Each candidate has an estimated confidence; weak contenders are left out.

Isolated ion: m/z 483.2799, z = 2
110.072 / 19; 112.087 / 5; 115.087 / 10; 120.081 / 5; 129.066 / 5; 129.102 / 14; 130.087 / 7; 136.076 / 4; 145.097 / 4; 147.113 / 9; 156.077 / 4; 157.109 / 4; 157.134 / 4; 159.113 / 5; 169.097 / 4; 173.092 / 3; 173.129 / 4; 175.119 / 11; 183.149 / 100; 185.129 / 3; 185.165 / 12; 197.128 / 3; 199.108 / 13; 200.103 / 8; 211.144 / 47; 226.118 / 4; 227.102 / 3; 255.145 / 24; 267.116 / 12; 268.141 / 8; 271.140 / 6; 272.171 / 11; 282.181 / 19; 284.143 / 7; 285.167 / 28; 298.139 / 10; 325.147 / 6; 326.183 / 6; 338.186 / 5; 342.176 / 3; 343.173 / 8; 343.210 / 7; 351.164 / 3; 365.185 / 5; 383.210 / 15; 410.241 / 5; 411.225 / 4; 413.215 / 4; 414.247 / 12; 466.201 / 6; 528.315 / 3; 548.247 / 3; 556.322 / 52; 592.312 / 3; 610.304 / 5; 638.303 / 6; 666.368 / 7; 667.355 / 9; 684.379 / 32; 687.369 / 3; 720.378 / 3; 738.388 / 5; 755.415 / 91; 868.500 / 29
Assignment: PLAQAAAAPR
Probability correct: 99%
Modifications: none | Explained intensity: 63% | Backbone bonds with an ion: 8 of 9 | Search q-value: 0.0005 | Order taken from the database: none
Peak annotations: imm. R-NH3 at 112.087, y1-H2O+ at 157.109, int LA-CO at 157.134, int AP at 169.097, y1+ at 175.119, a2+ at 183.149, int LA at 185.129, int AQ at 200.103, b2+ at 211.144, y2-NH3+ at 255.145, int AQA at 271.140, y2+ at 272.171, b3+ at 282.181, y3-NH3+ at 326.183, int AQAA at 342.176, y3+ at 343.210, b4+ at 410.241, y4+ at 414.247, y6+ at 556.322, y7-NH3+ at 667.355, y7+ at 684.379, y8-NH3+ at 738.388, y8+ at 755.415, y9+ at 868.500

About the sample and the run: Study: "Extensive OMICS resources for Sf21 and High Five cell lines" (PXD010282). Species in the dataset: Spodoptera frugiperda and Trichoplusia ni. Sample conditions: strain: Sf21; material: cells; extract: tryptic peptides, high pH reversed-phase prefractionated; method: MaxQuant Andromeda peak list, HCD FTMS. Protein digestion was performed with trypsin. Fragments with a clear isotope pattern were recalculated as singly charged ions.